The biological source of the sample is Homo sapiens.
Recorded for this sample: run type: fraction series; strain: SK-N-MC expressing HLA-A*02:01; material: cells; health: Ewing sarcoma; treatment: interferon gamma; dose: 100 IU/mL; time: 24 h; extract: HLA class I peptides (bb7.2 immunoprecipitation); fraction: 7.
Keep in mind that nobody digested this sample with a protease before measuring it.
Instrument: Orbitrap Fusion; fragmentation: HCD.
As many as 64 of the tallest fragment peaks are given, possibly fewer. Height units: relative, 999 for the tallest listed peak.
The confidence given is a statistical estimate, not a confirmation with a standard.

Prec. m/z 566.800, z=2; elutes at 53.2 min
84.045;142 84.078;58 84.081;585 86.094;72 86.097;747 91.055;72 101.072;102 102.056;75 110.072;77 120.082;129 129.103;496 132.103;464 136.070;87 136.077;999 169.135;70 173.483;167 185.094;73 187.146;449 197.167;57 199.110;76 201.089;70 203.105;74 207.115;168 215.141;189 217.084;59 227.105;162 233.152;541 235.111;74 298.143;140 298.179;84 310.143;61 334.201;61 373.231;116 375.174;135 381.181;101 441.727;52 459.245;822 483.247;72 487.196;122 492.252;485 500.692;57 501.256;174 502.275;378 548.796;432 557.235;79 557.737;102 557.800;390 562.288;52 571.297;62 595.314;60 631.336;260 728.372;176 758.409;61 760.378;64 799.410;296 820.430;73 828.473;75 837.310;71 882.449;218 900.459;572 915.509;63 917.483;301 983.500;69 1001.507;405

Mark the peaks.
mz,ion
132.103,y1 +L
233.152,y2 +T
334.201,y3 +T
631.336,y6 +PEA
760.378,y7 +E
373.231,b3 +KLM
502.275,b4 +E
728.372,b6 +PE
799.410,b7 +A
900.459,b8 +T
1001.507,b9 +T
501.256,b9++
215.141,y2-H2O
882.449,b8-H2O
441.727,b8-H2O++
983.500,b9-H2O
492.252,b9-H2O++
557.800,p-H2O++
185.094,internal TT-H2O
199.110,internal EP-CO
201.089,internal EA
203.105,internal TT
227.105,internal EP
298.143,internal PEA
84.045,immonium E-H2O
84.081,immonium K-NH3
86.097,immonium L/I
102.056,immonium E

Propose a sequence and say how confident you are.
KLMEPEATTL (prob. 99%)

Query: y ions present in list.
y1, y2, y3, y6 and y7.

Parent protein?
Nck-associated protein 5 (NCKAP5, O14513), residues 815 to 824.

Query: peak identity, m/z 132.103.
m/z 132.103: y1, the last residue (L), charge 1+.

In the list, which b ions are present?
b3, b4, b6, b7, b8 and b9.